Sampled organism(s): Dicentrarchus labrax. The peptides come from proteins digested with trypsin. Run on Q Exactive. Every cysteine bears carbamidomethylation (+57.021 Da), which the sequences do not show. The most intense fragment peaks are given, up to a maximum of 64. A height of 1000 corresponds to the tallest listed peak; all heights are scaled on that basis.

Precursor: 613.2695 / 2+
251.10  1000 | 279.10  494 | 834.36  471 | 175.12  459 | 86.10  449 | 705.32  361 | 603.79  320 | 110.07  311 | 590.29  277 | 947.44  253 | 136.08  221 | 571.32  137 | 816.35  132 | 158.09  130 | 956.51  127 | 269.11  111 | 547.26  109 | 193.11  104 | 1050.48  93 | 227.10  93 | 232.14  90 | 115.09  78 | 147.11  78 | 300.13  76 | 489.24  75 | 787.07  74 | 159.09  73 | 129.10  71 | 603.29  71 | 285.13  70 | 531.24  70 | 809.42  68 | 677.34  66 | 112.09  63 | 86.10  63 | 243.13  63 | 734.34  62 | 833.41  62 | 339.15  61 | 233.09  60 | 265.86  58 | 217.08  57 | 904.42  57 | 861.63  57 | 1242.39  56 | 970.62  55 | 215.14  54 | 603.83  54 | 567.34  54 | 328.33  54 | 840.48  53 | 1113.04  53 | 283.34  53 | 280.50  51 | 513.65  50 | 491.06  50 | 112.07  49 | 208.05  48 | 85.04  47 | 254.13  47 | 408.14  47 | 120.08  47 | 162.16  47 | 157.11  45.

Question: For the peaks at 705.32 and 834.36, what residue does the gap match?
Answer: The spacing of 129.04 matches glutamate (E), whose residue mass is 129.04.

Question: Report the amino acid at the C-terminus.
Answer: That is arginine (R).

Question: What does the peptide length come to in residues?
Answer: The peptide is 10 residues long.

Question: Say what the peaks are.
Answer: [(175.12, "y1 +R"), (232.14, "y2 +G"), (489.24, "y4 +QE"), (590.29, "y5 +T"), (705.32, "y6 +D"), (834.36, "y7 +E"), (947.44, "y8 +L"), (279.10, "b2 +DY"), (157.11, "y1-18"), (158.09, "y1-17"), (816.35, "y7-18"), (251.10, "a2"), (215.14, "internal LE-28"), (217.08, "internal DT"), (243.13, "internal LE"), (86.10, "L/I immonium"), (112.09, "R-17 immonium"), (136.08, "Y immonium")]

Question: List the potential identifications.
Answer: {"DYLEDTQEGR": "confident"}

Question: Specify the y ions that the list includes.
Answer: y1, y2, y4, y5, y6, y7 and y8.

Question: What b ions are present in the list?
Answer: b2.

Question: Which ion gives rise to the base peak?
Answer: For m/z 251.10, the assignment is a2: the first 2 residues (DY), charge 1+, minus CO.

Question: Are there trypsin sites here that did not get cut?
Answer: No site was missed.